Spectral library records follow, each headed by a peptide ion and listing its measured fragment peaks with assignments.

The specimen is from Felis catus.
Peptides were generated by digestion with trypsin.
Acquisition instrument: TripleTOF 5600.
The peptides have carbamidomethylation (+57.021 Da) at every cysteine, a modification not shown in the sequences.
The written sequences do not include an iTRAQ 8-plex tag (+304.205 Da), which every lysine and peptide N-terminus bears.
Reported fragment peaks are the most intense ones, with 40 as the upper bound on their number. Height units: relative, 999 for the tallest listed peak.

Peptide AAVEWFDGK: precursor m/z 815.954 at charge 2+
{139.086, 40}
{141.093, 38}
{143.105, 80}
{145.099, 43}
{145.109, 57}
{149.115, 38}
{201.184, 159}
{203.185, 77}
{205.189, 72}
{219.194, 121}
{221.195, 64}
{223.201, 59}
{305.208, 85}
{376.248, 378} (b1)
{419.293, 40} (a2)
{447.269, 73}
{447.288, 209} (b2)
{451.320, 56} (y1)
{508.336, 303} (y2)
{546.352, 159} (b3)
{623.362, 50} (y3)
{675.361, 87}
{675.383, 92}
{675.404, 142} (b4)
{770.409, 40}
{770.451, 40}
{861.468, 82} (b5)
{956.503, 73} (y5)
{1085.551, 50} (y6)
{1123.553, 72}
{1123.585, 86} (b7)
{1123.615, 55}
{1255.630, 38}
{1255.672, 60} (y8)
{1326.646, 187}
{1326.700, 303}
{1327.757, 38}
{1412.734, 38}
{1487.790, 37}
{1630.898, 999} (p)
ID confidence: 0.99